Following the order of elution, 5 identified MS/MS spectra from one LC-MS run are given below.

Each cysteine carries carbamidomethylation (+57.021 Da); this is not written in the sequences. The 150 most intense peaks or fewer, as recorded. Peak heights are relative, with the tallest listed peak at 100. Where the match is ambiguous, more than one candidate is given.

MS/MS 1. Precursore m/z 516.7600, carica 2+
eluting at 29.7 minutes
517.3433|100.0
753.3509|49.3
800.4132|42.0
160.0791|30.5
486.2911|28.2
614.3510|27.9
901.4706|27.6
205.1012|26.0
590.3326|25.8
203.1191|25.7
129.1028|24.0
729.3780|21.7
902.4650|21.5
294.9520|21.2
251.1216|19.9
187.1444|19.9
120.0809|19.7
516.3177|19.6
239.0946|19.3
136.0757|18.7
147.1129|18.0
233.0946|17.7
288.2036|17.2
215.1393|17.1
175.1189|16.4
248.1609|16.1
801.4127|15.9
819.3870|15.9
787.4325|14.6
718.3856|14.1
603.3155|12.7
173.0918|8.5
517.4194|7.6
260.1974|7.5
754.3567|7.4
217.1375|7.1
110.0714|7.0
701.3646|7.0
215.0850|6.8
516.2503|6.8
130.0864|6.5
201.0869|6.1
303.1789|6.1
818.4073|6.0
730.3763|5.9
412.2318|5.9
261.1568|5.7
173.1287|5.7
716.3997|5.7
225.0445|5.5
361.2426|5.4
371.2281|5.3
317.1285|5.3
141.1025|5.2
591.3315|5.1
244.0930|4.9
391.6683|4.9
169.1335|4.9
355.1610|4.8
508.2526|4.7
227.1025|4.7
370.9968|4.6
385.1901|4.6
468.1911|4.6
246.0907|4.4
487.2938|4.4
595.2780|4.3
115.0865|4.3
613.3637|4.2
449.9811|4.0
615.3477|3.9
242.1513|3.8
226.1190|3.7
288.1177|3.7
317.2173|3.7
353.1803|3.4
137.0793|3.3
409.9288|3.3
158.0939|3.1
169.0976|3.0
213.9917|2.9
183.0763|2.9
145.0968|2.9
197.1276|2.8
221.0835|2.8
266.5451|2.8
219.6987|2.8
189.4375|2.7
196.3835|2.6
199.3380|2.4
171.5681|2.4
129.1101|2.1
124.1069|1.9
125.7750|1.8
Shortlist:
#1 MTADGAPELK (strong, 90%)
Share of listed intensity explained: 29%; Protein: Tubulin polyglutamylase TTLL5 (TTLL5, Q6EMB2); Organism: Homo sapiens
Ions assigned: 129.10 y1-18, 130.09 y1-17, 147.11 y1, 205.10 a2, 215.09 b2-18, 226.12 internal-GAP, 233.09 b2, 244.09 internal-ADG, 260.20 y2, 288.12 internal-TAD, 355.16 internal-GAPE, 371.23 y3-18, 486.29 y4, 487.29 y4 iso1, 614.35 y6, 729.38 y7, 730.38 y7 iso1, 800.41 y8, 801.41 y8 iso1, 901.47 y9

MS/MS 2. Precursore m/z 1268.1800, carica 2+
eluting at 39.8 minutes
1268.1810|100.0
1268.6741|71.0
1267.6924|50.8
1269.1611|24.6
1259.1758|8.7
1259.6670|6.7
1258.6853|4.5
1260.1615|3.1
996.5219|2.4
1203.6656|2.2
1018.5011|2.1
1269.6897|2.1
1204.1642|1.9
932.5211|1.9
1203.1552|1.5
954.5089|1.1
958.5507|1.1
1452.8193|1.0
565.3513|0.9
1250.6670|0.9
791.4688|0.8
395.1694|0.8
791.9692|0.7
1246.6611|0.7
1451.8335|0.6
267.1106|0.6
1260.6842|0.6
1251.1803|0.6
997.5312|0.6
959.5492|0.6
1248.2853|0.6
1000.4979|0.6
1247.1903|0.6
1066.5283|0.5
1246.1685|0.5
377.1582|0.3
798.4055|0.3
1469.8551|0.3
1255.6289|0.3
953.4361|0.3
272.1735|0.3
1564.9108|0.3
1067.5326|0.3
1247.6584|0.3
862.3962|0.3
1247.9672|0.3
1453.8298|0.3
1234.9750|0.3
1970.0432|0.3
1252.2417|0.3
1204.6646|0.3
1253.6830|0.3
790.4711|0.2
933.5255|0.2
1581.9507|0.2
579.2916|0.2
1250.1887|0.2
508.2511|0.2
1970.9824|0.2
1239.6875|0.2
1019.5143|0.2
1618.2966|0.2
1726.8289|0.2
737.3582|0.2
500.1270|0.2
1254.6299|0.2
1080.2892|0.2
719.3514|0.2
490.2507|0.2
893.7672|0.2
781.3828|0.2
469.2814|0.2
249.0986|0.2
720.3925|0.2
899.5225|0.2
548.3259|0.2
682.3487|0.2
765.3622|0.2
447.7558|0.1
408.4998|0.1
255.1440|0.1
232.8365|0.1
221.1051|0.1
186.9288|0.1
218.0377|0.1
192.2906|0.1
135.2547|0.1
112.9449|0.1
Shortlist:
#1 EHQLASASELPLGSRPAPQPPVPR picked at isotope +1 (strong, 90%)
Share of listed intensity explained: 29%; Protein: Protein ZNRD2 (ZNRD2, O60232); Organism: Homo sapiens
Ions assigned: 249.10 b2-18, 255.14 y2-17, 267.11 b2, 272.17 y2, 377.16 b3-18, 395.17 b3, 490.25 b4-18, 508.25 b4, 548.33 y5-17, 565.35 y5, 579.29 b5, 719.35 b7-18, 737.36 b7, 790.47 y7, 791.47 y15^2+, 791.97 y15^2+ iso1, 899.52 y17^2+, 953.44 b9, 958.55 y9, 959.55 y9 iso1, 1066.53 b10, 1067.53 b10 iso1, 1203.16 y23^2+, 1203.67 y23^2+ iso1, 1204.16 y23^2+ iso2, 1204.66 y23^2+ iso3, 1258.69 y12, 1259.18 p-17^2+, 1259.67 p-17^2+ iso1, 1260.16 p-17^2+ iso2, 1267.69 p^2+, 1451.83 y14-17, 1564.91 y15-17, 1581.95 y15, 1970.04 b19

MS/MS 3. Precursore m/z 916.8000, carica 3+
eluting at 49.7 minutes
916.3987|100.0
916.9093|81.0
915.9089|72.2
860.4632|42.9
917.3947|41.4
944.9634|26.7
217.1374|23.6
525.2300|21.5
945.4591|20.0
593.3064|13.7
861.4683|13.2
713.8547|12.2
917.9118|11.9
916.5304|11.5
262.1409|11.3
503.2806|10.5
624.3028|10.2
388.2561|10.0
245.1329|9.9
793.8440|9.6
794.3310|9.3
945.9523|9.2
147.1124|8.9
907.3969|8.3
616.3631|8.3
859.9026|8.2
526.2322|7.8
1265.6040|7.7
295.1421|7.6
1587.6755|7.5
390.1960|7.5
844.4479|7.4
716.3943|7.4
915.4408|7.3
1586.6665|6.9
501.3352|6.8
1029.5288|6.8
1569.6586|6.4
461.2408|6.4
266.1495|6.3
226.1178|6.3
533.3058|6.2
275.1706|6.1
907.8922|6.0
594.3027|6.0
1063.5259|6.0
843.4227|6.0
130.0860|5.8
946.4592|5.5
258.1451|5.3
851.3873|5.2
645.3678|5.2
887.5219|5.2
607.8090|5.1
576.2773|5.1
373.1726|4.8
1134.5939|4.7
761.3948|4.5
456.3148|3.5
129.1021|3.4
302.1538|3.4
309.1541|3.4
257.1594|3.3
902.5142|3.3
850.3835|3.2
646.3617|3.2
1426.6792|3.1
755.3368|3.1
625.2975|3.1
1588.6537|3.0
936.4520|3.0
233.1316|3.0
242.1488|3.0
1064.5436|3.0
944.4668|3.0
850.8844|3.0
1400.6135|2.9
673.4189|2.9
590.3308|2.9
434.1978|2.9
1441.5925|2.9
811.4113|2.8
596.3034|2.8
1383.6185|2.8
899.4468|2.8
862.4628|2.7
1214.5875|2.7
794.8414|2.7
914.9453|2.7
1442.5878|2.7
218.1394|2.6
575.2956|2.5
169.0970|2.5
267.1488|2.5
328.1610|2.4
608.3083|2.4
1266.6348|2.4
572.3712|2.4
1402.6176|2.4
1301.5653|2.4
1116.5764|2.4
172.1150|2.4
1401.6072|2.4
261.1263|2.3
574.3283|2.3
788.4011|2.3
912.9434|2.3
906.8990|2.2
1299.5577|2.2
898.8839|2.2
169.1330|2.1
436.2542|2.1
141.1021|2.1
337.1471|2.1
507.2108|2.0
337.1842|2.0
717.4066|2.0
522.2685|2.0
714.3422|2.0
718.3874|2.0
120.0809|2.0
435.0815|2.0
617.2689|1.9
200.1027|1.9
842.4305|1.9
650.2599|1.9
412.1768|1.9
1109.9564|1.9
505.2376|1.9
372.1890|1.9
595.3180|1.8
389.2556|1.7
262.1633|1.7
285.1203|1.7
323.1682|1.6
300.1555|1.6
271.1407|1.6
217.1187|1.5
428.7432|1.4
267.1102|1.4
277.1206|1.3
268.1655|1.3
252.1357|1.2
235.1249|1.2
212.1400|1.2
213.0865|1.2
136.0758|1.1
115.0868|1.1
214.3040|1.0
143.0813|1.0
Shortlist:
#1 AAQGPPAPAVPPNTDVMACTQ(deam)TALLQK (strong, 95%)
Share of listed intensity explained: 30%; Protein: Protein ZNRD2 (ZNRD2, O60232); Organism: Homo sapiens
Ions assigned: 115.09 a2, 129.10 y1-18, 130.09 y1-17, 143.08 b2, 147.11 y1, 252.14 internal-GPP, 257.16 y2-18, 258.15 y2-17, 266.15 internal-PPA, 268.17 internal-PAV, 271.14 b3, 275.17 y2, 302.15 internal-VMA, 309.15 internal-PPN, 323.17 internal-GPPA, 328.16 b4, 337.18 internal-PAPA, 388.26 y3, 389.26 y3 iso1, 436.25 internal-PAPAV, 501.34 y4, 505.24 b6-17, 522.27 b6, 525.23 internal-PPNTD, 526.23 internal-PPNTD iso1, 533.31 internal-PPAPAV, 572.37 y5, 575.30 b7-18, 576.28 b7-17, 593.31 b7, 624.30 y11-18^2+, 673.42 y6, 761.39 b9, 843.42 b10-17, 860.46 b10, 861.47 b10 iso1, 936.45 y17-17^2+, 944.96 y17^2+, 945.46 y17^2+ iso1, 945.95 y17^2+ iso2, 946.46 y17^2+ iso3, 1063.53 y9, 1116.58 y10-18, 1134.59 y10, 1265.60 y11

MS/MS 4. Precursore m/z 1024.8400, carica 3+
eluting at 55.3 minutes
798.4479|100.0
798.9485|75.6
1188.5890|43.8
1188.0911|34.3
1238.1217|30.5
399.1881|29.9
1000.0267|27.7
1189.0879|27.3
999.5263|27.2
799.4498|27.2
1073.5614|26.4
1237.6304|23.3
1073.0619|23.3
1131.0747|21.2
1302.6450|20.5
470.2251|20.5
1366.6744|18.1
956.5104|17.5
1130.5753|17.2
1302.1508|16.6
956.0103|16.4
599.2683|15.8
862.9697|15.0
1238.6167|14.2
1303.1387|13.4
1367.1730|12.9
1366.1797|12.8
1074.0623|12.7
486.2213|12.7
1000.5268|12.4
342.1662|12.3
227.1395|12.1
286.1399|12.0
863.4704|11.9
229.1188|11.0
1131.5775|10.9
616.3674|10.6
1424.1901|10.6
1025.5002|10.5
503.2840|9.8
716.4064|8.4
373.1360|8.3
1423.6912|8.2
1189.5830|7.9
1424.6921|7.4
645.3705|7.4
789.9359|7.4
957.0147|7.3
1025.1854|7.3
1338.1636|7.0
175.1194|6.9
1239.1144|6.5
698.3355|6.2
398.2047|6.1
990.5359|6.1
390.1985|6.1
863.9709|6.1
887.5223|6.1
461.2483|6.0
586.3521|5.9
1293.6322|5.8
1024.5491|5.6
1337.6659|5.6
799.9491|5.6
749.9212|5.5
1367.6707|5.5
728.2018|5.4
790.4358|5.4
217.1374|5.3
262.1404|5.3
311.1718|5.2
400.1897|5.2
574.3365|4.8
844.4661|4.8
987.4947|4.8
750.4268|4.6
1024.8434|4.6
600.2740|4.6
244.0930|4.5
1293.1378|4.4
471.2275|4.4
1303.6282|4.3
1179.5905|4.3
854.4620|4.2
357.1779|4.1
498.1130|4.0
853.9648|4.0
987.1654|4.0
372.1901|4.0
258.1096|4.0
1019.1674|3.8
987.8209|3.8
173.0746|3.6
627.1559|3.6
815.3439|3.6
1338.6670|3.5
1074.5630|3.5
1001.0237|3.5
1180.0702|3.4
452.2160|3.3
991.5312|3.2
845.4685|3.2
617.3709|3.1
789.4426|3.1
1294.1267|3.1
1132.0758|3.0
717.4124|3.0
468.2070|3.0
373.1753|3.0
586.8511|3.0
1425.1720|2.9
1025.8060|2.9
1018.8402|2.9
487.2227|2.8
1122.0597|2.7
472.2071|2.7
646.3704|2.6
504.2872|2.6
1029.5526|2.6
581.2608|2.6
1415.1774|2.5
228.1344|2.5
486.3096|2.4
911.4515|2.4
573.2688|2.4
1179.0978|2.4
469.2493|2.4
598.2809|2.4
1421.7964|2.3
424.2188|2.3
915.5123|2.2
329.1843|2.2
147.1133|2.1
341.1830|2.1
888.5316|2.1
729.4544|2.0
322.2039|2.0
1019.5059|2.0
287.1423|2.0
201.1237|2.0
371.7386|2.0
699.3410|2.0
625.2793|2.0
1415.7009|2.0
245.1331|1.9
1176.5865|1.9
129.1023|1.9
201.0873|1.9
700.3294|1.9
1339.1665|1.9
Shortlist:
#1 (carb)-ALNGAEVDDFSWEPPTEAETKVLQARR (very strong, 99%)
Share of listed intensity explained: 71%; Protein: Protein ZNRD2 (ZNRD2, O60232); Organism: Homo sapiens
Ions assigned: 175.12 y1, 201.09 internal-AE, 201.12 internal-EV-28, 228.13 b2, 229.12 internal-EV, 258.11 internal-GAE, 322.20 y5^2+, 357.18 internal-GAEV, 371.74 y6^2+, 399.19 internal-PTEA, 400.19 internal-PTEA iso1, 486.31 y8^2+, 586.35 y10^2+, 586.85 y10^2+ iso1, 749.92 y13^2+, 750.43 y13^2+ iso1, 789.44 y14-18^2+, 789.94 y14-17^2+, 790.44 y14-17^2+ iso1, 798.45 y14^2+, 798.95 y14^2+ iso1, 799.45 y14^2+ iso2, 799.95 y14^2+ iso3, 853.96 y15-18^2+, 854.46 y15-18^2+ iso1, 862.97 y15^2+, 863.47 y15^2+ iso1, 863.97 y15^2+ iso2, 956.01 y16^2+, 956.51 y16^2+ iso1, 957.01 y16^2+ iso2, 999.53 y17^2+, 1000.03 y17^2+ iso1, 1000.53 y17^2+ iso2, 1001.02 y17^2+ iso3, 1018.84 p-18^3+, 1019.17 p-18^3+ iso1, 1019.51 p-18^3+ iso2, 1024.84 p^3+, 1025.19 p^3+ iso1, 1073.06 y18^2+, 1073.56 y18^2+ iso1, 1074.06 y18^2+ iso2, 1074.56 y18^2+ iso3, 1122.06 y19-17^2+, 1130.58 y19^2+, 1131.07 y19^2+ iso1, 1131.58 y19^2+ iso2, 1132.08 y19^2+ iso3, 1188.09 y20^2+, 1188.59 y20^2+ iso1, 1189.09 y20^2+ iso2, 1189.58 y20^2+ iso3, 1237.63 y21^2+, 1238.12 y21^2+ iso1, 1238.62 y21^2+ iso2, 1239.11 y21^2+ iso3, 1293.14 y22-18^2+, 1293.63 y22-18^2+ iso1, 1294.13 y22-18^2+ iso2, 1302.15 y22^2+, 1302.65 y22^2+ iso1, 1303.14 y22^2+ iso2, 1337.67 y23^2+, 1338.16 y23^2+ iso1, 1338.67 y23^2+ iso2, 1339.17 y23^2+ iso3, 1366.18 y24^2+, 1366.67 y24^2+ iso1, 1367.17 y24^2+ iso2, 1367.67 y24^2+ iso3

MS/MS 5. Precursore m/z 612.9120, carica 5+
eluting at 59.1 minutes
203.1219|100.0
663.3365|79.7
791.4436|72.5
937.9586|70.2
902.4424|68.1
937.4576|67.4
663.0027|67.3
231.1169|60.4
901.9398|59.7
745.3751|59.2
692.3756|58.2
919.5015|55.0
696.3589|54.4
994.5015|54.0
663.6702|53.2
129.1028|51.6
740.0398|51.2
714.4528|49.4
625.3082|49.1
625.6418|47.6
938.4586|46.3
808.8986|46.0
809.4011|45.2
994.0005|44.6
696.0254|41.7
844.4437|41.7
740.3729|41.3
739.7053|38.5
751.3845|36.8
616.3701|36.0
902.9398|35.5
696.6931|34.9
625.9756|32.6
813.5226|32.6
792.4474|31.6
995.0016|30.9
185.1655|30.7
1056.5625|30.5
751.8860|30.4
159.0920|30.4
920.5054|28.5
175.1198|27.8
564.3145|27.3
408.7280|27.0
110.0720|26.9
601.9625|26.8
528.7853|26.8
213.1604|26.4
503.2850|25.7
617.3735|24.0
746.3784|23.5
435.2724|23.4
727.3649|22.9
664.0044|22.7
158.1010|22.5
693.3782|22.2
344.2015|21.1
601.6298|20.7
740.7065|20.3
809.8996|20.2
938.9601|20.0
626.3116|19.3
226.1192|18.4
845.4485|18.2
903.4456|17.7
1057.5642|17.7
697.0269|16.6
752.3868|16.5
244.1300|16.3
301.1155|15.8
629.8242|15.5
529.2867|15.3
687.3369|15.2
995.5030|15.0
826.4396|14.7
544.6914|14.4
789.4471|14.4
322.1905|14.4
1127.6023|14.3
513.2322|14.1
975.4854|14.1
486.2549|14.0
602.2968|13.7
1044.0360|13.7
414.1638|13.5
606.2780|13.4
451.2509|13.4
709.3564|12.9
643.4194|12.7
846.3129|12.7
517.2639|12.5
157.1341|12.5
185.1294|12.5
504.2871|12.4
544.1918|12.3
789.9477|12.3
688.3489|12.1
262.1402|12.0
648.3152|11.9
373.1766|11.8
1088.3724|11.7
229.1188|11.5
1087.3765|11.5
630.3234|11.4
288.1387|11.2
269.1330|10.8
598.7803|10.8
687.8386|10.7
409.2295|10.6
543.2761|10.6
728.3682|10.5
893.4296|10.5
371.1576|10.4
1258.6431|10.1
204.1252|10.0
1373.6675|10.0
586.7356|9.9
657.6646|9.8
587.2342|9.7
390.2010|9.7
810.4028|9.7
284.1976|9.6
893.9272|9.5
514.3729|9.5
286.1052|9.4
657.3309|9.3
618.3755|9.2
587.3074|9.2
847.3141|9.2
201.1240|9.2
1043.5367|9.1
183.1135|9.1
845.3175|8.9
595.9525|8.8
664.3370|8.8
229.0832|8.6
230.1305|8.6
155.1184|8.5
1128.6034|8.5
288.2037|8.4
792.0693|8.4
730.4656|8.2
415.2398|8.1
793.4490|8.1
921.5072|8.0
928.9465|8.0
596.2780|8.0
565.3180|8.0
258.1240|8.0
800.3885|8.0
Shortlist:
#1 LDKETTGVMVLAWDKDMAHQVQELFR (very strong, 99%)
Share of listed intensity explained: 72%; Protein: Pseudouridylate synthase RPUSD4, mitochondrial (RPUSD4, Q96CM3); Organism: Homo sapiens
Ions assigned: 110.07 H immonium, 157.13 internal-LA-28, 159.09 W immonium, 175.12 y1, 185.13 internal-LA, 185.17 internal-VL-28, 201.12 a2, 203.12 internal-VM-28, 204.13 internal-VM-28 iso1, 213.16 internal-VL, 229.12 b2, 230.13 internal-AW-28, 231.12 internal-VM, 244.13 internal-DK, 258.12 internal-AW, 284.20 internal-VLA, 288.14 internal-GVM, 322.19 y2, 344.20 internal-MVL, 390.20 internal-ELF, 415.24 internal-MVLA, 435.27 y3, 451.25 y7-18^2+, 486.25 b4, 528.79 y8^2+, 529.29 y8^2+ iso1, 564.31 y4, 565.32 y4 iso1, 587.31 b5, 625.31 y15^3+, 625.64 y15^3+ iso1, 625.98 y15^3+ iso2, 626.31 y15^3+ iso3, 629.82 y10^2+, 630.32 y10^2+ iso1, 663.00 y16^3+, 663.34 y16^3+ iso1, 663.67 y16^3+ iso2, 664.00 y16^3+ iso3, 687.34 y11^2+, 687.84 y11^2+ iso1, 688.35 b6, 692.38 y5, 693.38 y5 iso1, 696.03 y17^3+, 696.36 y17^3+ iso1, 696.69 y17^3+ iso2, 697.03 y17^3+ iso3, 727.36 b7-18, 728.37 b7-18 iso1, 739.71 y18^3+, 740.04 y18^3+ iso1, 740.37 y18^3+ iso2, 740.71 y18^3+ iso3, 745.38 b7, 746.38 b7 iso1, 751.38 y12^2+, 751.89 y12^2+ iso1, 752.39 y12^2+ iso2, 791.44 y6, 792.45 y6 iso1, 793.45 y6 iso2, 800.39 y13-17^2+, 808.90 y13^2+, 809.40 y13^2+ iso1, 809.90 y13^2+ iso2, 810.40 y13^2+ iso3, 826.44 b8-18, 844.44 b8, 845.45 b8 iso1, 919.50 y7, 920.51 y7 iso1, 921.51 y7 iso2, 928.95 y15-17^2+, 937.46 y15^2+, 937.96 y15^2+ iso1, 938.46 y15^2+ iso2, 938.96 y15^2+ iso3, 975.49 b9, 994.00 y16^2+, 994.50 y16^2+ iso1, 995.00 y16^2+ iso2, 995.50 y16^2+ iso3, 1043.54 y17^2+, 1044.04 y17^2+ iso1, 1056.56 y8, 1057.56 y8 iso1, 1127.60 y9, 1128.60 y9 iso1, 1258.64 y10, 1373.67 y11

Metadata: Taxon: Homo sapiens. Protein digestion was performed with trypsin. Fragmentation was done with HCD.